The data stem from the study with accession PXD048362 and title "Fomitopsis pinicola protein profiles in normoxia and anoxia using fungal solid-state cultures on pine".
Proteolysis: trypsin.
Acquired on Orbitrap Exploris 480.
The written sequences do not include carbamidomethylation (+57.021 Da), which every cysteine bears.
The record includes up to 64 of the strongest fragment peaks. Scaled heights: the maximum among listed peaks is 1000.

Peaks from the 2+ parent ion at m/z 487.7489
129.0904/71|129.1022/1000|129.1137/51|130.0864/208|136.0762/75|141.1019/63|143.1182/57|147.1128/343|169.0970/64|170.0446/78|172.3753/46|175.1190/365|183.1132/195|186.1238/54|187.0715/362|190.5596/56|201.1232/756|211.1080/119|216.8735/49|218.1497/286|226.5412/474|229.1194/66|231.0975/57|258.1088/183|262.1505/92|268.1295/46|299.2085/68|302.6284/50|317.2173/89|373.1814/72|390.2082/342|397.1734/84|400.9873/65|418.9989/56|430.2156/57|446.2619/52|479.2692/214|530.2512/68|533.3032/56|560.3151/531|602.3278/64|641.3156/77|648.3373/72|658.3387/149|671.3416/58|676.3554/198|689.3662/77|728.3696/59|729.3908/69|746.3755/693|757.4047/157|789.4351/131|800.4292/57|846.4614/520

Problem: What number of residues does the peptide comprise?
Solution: Its length is 9 residues.

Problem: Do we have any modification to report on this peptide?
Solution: No, there is none to report.

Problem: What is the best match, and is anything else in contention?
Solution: EVGEAVSQR - 99%

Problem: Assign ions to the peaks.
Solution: 175.1190 = y1, 390.2082 = y3, 560.3151 = y5, 689.3662 = y6, 746.3755 = y7, 229.1194 = b2, 373.1814 = y3-NH3, 671.3416 = y6-H2O, 728.3696 = y7-H2O, 211.1080 = b2-H2O, 268.1295 = b3-H2O, 397.1734 = b4-H2O, 201.1232 = a2, 258.1088 = int(GEA), 129.1137 = immonium R
Probable co-eluting peptide: KGITEEVAK [z=2] - 147.1128 = y1, 186.1238 = b2, 218.1497 = y2, 299.2085 = b3, 317.2173 = y3, 446.2619 = y4, 658.3387 = b6, 676.3554 = y6, 757.4047 = b7, 789.4351 = y7, 846.4614 = y8